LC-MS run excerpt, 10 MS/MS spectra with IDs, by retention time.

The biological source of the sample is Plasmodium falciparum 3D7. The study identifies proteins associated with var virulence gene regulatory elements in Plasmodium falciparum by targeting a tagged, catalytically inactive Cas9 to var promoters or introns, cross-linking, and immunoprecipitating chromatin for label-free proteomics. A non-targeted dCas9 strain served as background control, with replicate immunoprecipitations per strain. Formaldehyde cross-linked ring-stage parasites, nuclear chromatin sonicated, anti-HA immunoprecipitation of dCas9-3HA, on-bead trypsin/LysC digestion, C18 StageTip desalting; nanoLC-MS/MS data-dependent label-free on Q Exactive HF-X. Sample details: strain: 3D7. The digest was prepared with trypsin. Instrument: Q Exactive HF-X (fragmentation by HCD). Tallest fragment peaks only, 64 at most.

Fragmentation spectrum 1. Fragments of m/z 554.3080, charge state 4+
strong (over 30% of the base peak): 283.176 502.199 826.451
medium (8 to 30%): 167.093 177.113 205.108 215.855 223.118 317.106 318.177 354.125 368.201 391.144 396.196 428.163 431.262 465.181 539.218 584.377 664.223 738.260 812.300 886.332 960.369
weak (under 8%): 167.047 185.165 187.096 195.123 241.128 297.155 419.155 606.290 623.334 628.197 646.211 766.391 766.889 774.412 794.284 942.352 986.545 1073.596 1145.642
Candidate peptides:
1. KGAITIVGGGDTASLVEQQNKK, probable, 90%
Peak assignments: {"y6+": 774.41, "y9+": 1073.60, "y15++": 766.39, "b6+": 584.38, "b4-NH3++": 177.11, "y15++ isotope": 766.89}

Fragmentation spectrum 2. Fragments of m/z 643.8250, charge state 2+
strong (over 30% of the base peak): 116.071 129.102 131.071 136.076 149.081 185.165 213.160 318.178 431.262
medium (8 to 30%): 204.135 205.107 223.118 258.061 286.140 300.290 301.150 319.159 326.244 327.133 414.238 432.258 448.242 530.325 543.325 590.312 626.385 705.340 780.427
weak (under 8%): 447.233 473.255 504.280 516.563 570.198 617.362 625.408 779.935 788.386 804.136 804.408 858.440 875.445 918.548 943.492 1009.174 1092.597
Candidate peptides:
1. FKEVLYYNNP, probable, 90%
Peak assignments: {"y1+": 116.07, "b4+": 504.28, "b5+": 617.36, "b6+": 780.43, "b7+": 943.49, "y3-NH3+": 327.13, "Imm-Y": 136.08}

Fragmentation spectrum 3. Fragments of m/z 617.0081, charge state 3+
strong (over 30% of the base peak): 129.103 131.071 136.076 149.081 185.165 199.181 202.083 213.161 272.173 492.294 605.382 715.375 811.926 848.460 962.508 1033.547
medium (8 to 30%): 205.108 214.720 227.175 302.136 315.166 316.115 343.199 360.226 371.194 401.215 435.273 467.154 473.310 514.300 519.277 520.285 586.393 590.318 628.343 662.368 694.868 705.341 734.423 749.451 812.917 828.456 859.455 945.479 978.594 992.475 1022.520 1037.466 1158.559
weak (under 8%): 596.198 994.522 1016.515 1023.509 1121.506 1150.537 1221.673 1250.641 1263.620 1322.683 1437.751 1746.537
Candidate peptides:
1. IINADTDQTKYIINVK, secure, 99%
Peak assignments: {"y3+": 360.23, "y4+": 473.31, "y5+": 586.39, "y6+": 749.45, "y8+": 978.59, "y10+": 1221.67, "y12+": 1437.75, "y14++": 811.93, "b2+": 227.18, "b11+": 1263.62, "y1-H2O+": 129.10, "y3-NH3+": 343.20, "y15-H2O++": 859.46, "a2+": 199.18, "Imm-Y": 136.08}
Likely co-fragmented peptide: SNANNELGFLR (2+, m/z 617.81): b2+ 202.08, y3+ 435.27, y4+ 492.29, y6+ 734.42, y7+ 848.46, y8+ 962.51, y9+ 1033.55

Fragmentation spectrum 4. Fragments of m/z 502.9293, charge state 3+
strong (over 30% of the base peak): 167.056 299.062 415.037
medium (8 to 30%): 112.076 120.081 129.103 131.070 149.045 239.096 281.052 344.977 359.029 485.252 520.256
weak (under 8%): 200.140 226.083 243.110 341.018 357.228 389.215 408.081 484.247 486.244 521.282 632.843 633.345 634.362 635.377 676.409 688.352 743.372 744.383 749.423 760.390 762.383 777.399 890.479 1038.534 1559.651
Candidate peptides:
1. NQNLFKELMNQK, secure, 99%
Peak assignments: {"y3+": 389.22, "y4+": 520.26, "y5+": 633.35, "y6+": 762.38, "y7+": 890.48, "y10++": 632.84, "b2+": 243.11, "y1-H2O+": 129.10, "y11-NH3++": 688.35, "b2-NH3+": 226.08, "Imm-F": 120.08}

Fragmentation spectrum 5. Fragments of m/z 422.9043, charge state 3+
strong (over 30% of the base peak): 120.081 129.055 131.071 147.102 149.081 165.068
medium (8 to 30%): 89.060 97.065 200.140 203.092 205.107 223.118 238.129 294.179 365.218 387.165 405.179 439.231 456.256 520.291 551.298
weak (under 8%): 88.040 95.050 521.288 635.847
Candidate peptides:
1. KVNNFLWAFK, probable, 90%
Peak assignments: {"y2+": 294.18, "y3+": 365.22, "y4+": 551.30, "b4+": 456.26, "b4-NH3+": 439.23, "Imm-F": 120.08}

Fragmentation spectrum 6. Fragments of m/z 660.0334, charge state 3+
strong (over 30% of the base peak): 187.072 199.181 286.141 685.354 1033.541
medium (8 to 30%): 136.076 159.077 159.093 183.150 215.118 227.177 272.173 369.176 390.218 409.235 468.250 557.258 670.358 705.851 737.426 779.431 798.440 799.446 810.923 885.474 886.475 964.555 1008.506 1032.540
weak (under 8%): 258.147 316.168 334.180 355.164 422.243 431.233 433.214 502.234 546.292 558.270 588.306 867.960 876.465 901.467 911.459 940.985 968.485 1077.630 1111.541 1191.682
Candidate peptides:
1. IIETSDKNINLSLNYIK, probable, 90%
Peak assignments: {"y6+": 737.43, "y8+": 964.56, "y9+": 1077.63, "y10+": 1191.68, "y15++": 876.47, "b2+": 227.18, "b8+": 901.47, "y15-NH3++": 867.96, "a2+": 199.18, "Imm-Y": 136.08}
Likely co-fragmented peptide: DAVFSLPPTNEK (2+, m/z 659.34): b2+ 187.07, b3+ 286.14, b4+ 433.21, y5+ 588.31, y6+ 685.35, y7+ 798.44, y8+ 885.47, y9+ 1032.54

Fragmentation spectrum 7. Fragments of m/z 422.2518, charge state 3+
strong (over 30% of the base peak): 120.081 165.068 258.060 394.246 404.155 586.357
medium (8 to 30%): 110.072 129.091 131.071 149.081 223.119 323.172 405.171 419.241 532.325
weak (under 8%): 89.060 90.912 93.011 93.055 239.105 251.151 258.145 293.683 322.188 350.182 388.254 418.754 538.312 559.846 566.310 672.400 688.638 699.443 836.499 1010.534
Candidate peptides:
1. FPALHLPTLQK, probable, 90%
Peak assignments: {"y3+": 388.25, "y5+": 586.36, "y5++": 293.68, "y6+": 699.44, "y7+": 836.50, "y7++": 418.75, "b5+": 566.31, "y2-NH3+": 258.15, "a5+": 538.31, "int ALH": 322.19, "int PALH": 419.24, "int PALHL": 532.33, "Imm-H": 110.07, "Imm-F": 120.08}

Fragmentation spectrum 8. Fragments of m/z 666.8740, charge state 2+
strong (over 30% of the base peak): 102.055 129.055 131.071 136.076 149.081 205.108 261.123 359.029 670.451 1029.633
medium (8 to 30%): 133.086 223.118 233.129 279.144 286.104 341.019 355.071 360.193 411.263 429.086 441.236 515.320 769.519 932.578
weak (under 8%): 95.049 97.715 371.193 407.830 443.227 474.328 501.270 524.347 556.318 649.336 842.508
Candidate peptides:
1. SSEPYVPVTLLK, probable, 90%
Peak assignments: {"y4+": 474.33, "y6+": 670.45, "y7+": 769.52, "y8+": 932.58, "y9+": 1029.63, "y9++": 515.32, "b3-H2O+": 286.10, "int PYV": 360.19, "int PVTL": 411.26, "int PVTLL": 524.35, "Imm-E": 102.06, "Imm-Y": 136.08}

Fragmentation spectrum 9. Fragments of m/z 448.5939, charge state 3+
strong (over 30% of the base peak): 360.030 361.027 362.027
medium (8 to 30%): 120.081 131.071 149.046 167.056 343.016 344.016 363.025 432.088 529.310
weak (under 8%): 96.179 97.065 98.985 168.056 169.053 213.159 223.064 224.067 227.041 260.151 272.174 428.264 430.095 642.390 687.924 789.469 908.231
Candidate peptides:
1. VIVDGAFITGVPR, probable, 90%
Peak assignments: {"y2+": 272.17, "y4+": 428.26, "y5+": 529.31, "y6+": 642.39, "y7+": 789.47, "b2+": 213.16, "Imm-F": 120.08}

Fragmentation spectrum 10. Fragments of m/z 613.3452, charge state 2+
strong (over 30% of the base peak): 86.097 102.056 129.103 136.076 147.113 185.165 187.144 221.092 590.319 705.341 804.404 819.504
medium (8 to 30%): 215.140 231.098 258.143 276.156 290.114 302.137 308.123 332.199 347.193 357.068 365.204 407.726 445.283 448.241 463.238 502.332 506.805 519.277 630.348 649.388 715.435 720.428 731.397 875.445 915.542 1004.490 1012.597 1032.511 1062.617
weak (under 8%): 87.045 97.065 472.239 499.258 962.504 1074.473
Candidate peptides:
1. YGSVVAFLLEK, secure, 99%
Peak assignments: {"y1+": 147.11, "y2+": 276.16, "y4+": 502.33, "y5+": 649.39, "y6+": 720.43, "y7+": 819.50, "y10+": 1062.62, "b2+": 221.09, "b3+": 308.12, "y1-H2O+": 129.10, "y2-H2O+": 258.14, "b3-H2O+": 290.11, "int AFL": 332.20, "int AFLL": 445.28, "Imm-L/I": 86.10, "Imm-E": 102.06, "Imm-Y": 136.08}
Likely co-fragmented peptide: TLKGETTTEAVDAATAEK (3+, m/z 612.64): b2+ 215.14, y3+ 347.19, y4+ 448.24, y5+ 519.28, y6+ 590.32, b6+ 630.35, y7+ 705.34, b7+ 731.40, y8+ 804.40, y9+ 875.45, y10+ 1004.49